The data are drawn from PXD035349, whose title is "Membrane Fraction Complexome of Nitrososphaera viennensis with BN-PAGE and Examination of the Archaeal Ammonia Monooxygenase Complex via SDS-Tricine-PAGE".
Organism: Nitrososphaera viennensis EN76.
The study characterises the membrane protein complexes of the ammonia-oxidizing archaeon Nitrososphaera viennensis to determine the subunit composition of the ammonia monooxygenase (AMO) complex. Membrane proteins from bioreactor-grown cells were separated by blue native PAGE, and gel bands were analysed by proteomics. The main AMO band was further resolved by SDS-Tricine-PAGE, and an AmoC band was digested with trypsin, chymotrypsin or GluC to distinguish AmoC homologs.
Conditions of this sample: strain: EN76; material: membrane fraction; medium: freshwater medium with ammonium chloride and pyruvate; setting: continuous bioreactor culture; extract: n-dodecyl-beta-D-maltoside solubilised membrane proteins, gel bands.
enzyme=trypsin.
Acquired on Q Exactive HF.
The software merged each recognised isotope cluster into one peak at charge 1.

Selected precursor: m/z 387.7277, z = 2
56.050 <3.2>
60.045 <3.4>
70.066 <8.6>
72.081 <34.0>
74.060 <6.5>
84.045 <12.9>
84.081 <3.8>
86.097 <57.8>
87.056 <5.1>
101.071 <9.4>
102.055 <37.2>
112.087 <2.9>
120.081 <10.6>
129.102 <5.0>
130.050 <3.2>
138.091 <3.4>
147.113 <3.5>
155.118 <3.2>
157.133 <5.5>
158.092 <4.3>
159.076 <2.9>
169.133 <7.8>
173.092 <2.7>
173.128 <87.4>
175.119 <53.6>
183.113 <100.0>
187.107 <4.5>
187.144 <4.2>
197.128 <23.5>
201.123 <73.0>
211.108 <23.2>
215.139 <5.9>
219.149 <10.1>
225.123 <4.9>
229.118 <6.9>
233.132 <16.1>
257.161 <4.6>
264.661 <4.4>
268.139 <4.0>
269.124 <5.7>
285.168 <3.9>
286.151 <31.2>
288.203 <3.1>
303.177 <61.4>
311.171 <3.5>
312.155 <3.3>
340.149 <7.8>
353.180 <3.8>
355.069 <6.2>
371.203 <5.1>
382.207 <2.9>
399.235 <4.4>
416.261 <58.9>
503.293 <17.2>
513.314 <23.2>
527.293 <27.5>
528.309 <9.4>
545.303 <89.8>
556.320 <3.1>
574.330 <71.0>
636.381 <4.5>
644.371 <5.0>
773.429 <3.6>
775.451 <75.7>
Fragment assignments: 175.119 -> y1 | 288.203 -> y2 | 416.261 -> y3 | 503.293 -> y4 | 574.330 -> y5 | 201.123 -> b2 | 158.092 -> y1-NH3 | 399.235 -> y3-NH3 | 556.320 -> y5-H2O | 183.113 -> b2-H2O | 60.045 -> a1 | 173.128 -> a2 | 159.076 -> internal-AS | 84.045 -> immonium Q-NH3 | 86.097 -> immonium L/I | 101.071 -> immonium Q | 112.087 -> immonium R-NH3
Ranking:
1) SLASQLR (99%)
Chemical formula: C32H59N11O11; Error: +1.7 ppm; Explained intensity: 47%; Bond coverage: 5 of 6; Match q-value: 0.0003; Protein match: Putative CPISPR-associated protein Cas7 (cas7-1, A0A060HS64); Location: 298-304; Organism: Nitrososphaera viennensis; Measured neutral mass: 773.441 Da; Residues whose order the peaks leave open: S1-L2